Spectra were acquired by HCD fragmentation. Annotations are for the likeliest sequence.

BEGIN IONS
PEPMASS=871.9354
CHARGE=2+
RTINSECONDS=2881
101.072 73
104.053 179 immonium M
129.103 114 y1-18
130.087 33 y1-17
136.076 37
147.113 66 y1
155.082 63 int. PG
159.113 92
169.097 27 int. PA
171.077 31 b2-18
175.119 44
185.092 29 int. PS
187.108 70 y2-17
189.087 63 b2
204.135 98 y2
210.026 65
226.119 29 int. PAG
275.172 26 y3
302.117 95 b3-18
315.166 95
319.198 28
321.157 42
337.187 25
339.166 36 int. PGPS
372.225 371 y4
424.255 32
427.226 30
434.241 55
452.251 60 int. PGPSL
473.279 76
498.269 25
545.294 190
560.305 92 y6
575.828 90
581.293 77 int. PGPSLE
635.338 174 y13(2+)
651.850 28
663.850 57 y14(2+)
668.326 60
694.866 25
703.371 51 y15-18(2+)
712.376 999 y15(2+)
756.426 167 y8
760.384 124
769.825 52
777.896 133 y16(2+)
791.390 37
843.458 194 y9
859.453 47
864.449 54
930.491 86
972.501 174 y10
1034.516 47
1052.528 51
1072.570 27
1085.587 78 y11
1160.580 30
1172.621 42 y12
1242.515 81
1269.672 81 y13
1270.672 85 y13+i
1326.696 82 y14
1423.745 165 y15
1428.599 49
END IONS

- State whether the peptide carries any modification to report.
  No, nothing to report.

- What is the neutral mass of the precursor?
  1741.856 Da, where the mass equals 2 times (m/z − 1.00728).

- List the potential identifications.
  STMPGPSLESPVSTPAGK, probability 99%

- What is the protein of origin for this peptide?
  Deaminated glutathione amidase (NIT1, Q86X76), residues 180 to 197.

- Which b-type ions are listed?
  b2.

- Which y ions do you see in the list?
  y1, y2, y3, y4, y6, y8, y9, y10, y11, y12, y13, y14, y15 and y16.